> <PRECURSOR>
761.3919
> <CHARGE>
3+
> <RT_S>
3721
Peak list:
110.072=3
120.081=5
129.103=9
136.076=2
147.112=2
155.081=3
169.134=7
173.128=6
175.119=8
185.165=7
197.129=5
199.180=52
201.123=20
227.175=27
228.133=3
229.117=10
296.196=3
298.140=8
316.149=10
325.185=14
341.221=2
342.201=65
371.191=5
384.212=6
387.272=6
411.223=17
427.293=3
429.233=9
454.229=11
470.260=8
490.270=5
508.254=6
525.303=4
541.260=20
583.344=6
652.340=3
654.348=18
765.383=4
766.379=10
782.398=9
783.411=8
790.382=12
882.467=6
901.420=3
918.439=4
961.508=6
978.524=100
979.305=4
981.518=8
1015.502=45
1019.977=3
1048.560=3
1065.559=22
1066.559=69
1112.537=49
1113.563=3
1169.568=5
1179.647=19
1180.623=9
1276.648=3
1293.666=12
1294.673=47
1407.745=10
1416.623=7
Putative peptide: LVQEIIAVSC[+57.0215]GPPQC[+57.0215]QDVIR, probability 99%
Calculated monoisotopic mass: 2281.1559 Da
Backbone bonds with an ion: 11 of 19
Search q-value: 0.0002
Protein: Electron transfer flavoprotein subunit beta (410308, A0A7M7R479)
Taxon: Apis mellifera
Neutral mass: 2281.154 Da
Fragment annotation: 175.119: y1, 387.272: y3, 790.382: y6, 918.439: y7, 1015.502: y8, 508.254: y8++, 1112.537: y9, 1169.568: y10, 1416.623: y12, 341.221: b3, 470.260: b4, 583.344: b5, 901.420: y7-NH3, 185.165: a2

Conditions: organism=Apis mellifera. Protease used: trypsin. Instrument = Q Exactive.